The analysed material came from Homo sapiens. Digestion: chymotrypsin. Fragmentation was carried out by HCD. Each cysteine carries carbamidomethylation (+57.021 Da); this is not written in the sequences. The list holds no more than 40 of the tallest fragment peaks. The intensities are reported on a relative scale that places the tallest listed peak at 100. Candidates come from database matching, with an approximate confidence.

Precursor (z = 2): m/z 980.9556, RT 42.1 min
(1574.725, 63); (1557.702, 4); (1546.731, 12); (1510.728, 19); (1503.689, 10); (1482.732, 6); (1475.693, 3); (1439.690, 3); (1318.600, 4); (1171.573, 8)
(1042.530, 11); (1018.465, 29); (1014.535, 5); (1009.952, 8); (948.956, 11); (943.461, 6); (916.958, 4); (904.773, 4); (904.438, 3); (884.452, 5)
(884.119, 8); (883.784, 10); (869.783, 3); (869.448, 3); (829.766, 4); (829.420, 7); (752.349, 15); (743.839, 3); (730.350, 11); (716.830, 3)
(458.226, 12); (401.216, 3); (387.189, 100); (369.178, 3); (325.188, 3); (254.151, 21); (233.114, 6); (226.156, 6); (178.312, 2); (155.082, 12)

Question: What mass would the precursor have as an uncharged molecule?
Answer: Multiplying (m/z − 1.00728) by 2 gives a neutral mass of 1959.897 Da.

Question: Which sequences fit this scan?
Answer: RNVSTGDVNVEM(ox)NAAPGVD (99%)

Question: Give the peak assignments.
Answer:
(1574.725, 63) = b15; (1557.702, 4) = b15-NH3; (1546.731, 12) = a15; (1510.728, 19) = b15-CH4SO; (1503.689, 10) = b14; (1482.732, 6) = ?; (1475.693, 3) = a14; (1439.690, 3) = b14-CH4SO; (1318.600, 4) = b12; (1171.573, 8) = b11
(1042.530, 11) = b10; (1018.465, 29) = ?; (1014.535, 5) = a10; (1009.952, 8) = ?; (948.956, 11) = p-CH4SO^2+; (943.461, 6) = b9; (916.958, 4) = ?; (904.773, 4) = ?; (904.438, 3) = ?; (884.452, 5) = ?
(884.119, 8) = ?; (883.784, 10) = ?; (869.783, 3) = ?; (869.448, 3) = ?; (829.766, 4) = ?; (829.420, 7) = b8; (752.349, 15) = b14^2+; (743.839, 3) = b14-NH3^2+; (730.350, 11) = b7; (716.830, 3) = b13^2+
(458.226, 12) = y5; (401.216, 3) = ?; (387.189, 100) = y4; (369.178, 3) = y4-H2O; (325.188, 3) = internal APGV; (254.151, 21) = internal PGV; (233.114, 6) = y2; (226.156, 6) = ?; (178.312, 2) = ?; (155.082, 12) = internal PG